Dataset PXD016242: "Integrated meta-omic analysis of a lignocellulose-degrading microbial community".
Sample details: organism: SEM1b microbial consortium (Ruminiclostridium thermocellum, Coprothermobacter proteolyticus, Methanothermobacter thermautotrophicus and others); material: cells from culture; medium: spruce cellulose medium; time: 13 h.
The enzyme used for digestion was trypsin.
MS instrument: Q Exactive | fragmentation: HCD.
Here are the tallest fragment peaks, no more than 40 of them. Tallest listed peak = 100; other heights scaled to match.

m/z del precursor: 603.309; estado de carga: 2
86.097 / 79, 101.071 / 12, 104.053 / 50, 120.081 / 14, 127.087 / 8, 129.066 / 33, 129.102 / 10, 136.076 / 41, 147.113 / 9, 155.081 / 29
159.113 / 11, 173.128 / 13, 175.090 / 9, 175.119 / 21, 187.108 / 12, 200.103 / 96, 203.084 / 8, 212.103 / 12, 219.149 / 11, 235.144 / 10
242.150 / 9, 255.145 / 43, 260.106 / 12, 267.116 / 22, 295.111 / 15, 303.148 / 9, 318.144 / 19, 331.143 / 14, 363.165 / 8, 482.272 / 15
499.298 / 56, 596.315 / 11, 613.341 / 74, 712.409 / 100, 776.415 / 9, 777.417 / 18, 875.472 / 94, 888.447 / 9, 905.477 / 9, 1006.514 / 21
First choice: AGAMYVNPNLR
Estimated probability: 0.99
Could also be: -
Calculated monoisotopic mass: 1204.6023 Da | Explained intensity: 76% | Species: Coprothermobacter proteolyticus
Peak assignments:
| m/z | ion |
|---|---|
| 712.409 | y6 |
| 200.103 | b3 |
| 875.472 | y7 |
| 86.097 | imm. L/I |
| 613.341 | y5 |
| 499.298 | y4 |
| 104.053 | imm. M |
| 136.076 | imm. Y |
| 129.066 | b2 |
| 267.116 | internal MY-CO |
| 1006.514 | y8 |
| 175.119 | y1 |
| 295.111 | internal MY |
| 482.272 | y4-NH3 |
| 331.143 | b4 |
| 101.071 | a2 |
| 212.103 | internal NP |
| 260.106 | internal GAM |
| 596.315 | y5-NH3 |
| 175.090 | internal AM-CO |
| 303.148 | a4 |
| 203.084 | internal AM |